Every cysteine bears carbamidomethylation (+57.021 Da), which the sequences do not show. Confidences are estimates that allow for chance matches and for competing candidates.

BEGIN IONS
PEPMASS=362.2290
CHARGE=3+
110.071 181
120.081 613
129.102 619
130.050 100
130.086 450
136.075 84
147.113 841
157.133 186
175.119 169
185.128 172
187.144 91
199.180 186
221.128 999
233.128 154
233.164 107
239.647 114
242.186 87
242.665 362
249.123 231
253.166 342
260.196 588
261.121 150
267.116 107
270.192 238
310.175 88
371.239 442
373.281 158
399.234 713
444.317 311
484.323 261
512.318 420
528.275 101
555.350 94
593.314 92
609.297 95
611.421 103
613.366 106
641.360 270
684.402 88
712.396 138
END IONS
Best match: IRELEALLK
Certainty: 99%
PTMs: none
Molecular formula: C49H89N13O14
Calculated monoisotopic mass: 1083.6652 Da
Intensity explained: 63%
Backbone bonds with an ion: 7 of 8
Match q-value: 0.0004
Fragment matches: y1-H2O (129.102), y1-NH3 (130.086), y1 (147.113), internal AL-CO (157.133), internal AL (185.128), y3++ (187.144), y2-H2O (242.186), b2-NH3 (253.166), y2 (260.196), b2 (270.192), a3 (371.239), y3 (373.281), b3 (399.234), y4 (444.317), a4 (484.323), b4 (512.318), internal RELE (528.275), y5-H2O (555.350), a5 (613.366), b5 (641.360), a6 (684.402), b6 (712.396)

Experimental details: The study covers Spodoptera frugiperda and Trichoplusia ni. The sample: strain: Sf21; material: cells; extract: tryptic peptides, high pH reversed-phase prefractionated; method: MaxQuant Andromeda peak list, HCD FTMS. The proteins were cleaved with trypsin. The peak lists were processed by MaxQuant, which moves fragments of known charge to their 1+ m/z.